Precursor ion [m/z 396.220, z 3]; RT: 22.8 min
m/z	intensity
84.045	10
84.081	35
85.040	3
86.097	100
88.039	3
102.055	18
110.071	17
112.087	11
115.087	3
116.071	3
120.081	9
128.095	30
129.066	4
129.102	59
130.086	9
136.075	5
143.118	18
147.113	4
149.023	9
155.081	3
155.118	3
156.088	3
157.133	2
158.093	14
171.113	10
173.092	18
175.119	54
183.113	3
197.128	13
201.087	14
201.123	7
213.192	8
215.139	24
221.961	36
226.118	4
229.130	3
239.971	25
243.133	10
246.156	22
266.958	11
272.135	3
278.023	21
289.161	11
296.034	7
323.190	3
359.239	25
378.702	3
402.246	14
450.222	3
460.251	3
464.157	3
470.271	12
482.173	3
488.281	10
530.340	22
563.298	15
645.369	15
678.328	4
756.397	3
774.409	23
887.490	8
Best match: VAEIEDKINR
ID confidence: 50%
Other candidates: VAELEDKINR 50%
I/L variants: identical fragment masses.
Assignments under the best match: Imm-E-18 (84.045) | Imm-K-17 (84.081) | Imm-L/I (86.097) | Imm-D (88.039) | Imm-E (102.055) | Imm-R-17 (112.087) | a2 (143.118) | y1-17 (158.093) | b2 (171.113) | y1 (175.119) | y2-17 (272.135) | y2 (289.161) | y5(2+) (323.190) | y6-18(2+) (378.702) | y3 (402.246) | y4 (530.340) | y5 (645.369) | y6-18 (756.397) | y6 (774.409) | y7 (887.490)

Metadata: The sample derives from Hyphomicrobium sp. MC8b. Experimental condition: strain: MC8b; material: cells; medium: mineral minimal medium; time: exponential phase; genome: PRJEB40967. Digested with trypsin. Instrument | Q Exactive HF.